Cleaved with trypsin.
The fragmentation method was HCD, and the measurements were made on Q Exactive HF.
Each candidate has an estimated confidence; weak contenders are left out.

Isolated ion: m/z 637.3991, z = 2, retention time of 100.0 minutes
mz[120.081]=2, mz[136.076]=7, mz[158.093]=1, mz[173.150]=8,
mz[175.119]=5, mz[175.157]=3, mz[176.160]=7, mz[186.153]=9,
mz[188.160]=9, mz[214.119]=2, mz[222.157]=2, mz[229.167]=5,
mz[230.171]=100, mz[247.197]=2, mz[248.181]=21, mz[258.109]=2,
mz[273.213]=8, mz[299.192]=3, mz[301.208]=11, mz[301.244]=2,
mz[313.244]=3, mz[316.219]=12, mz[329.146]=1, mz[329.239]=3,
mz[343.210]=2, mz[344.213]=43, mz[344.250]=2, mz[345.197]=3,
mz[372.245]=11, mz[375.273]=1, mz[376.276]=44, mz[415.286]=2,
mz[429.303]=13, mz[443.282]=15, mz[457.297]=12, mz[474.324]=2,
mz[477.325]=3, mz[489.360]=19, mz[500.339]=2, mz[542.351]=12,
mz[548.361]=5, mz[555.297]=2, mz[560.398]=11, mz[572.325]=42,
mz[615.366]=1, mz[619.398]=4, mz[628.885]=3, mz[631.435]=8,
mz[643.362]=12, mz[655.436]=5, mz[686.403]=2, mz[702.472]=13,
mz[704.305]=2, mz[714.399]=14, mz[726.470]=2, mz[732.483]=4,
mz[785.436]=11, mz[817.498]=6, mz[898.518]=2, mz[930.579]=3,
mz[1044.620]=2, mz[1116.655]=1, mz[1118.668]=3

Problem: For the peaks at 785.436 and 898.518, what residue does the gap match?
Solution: Delta = 113.082; match: leucine or isoleucine (L/I) (residue mass 113.084).

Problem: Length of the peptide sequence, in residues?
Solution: It contains 8 residues.

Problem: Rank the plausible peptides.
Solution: [+229.1629]-NIDAAALK[+229.1629]
Probability: 99%

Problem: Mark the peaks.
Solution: 230.17: intact tag, 376.28: y1, 344.21: b1, 572.33: b3, 489.36: y2, 714.40: b5, 429.30: a2, 702.47: y5, 643.36: b4, 316.22: y4(2+), 457.30: b2, 560.40: y3, 785.44: b6, 631.44: y4, 817.50: y6, 930.58: y7, 628.89: p-NH3(2+), 555.30: b3-NH3, 686.40: a5, 258.11: internal DAA, 214.12: internal AAA, 898.52: b7, 329.15: internal DAAA, 615.37: a4

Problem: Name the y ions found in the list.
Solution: y1, y2, y3, y4, y5, y6 and y7.

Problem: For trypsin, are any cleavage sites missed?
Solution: No site was missed.

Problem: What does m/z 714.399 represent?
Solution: m/z 714.399 is b5: the first 5 residues (NIDAA), charge 1+.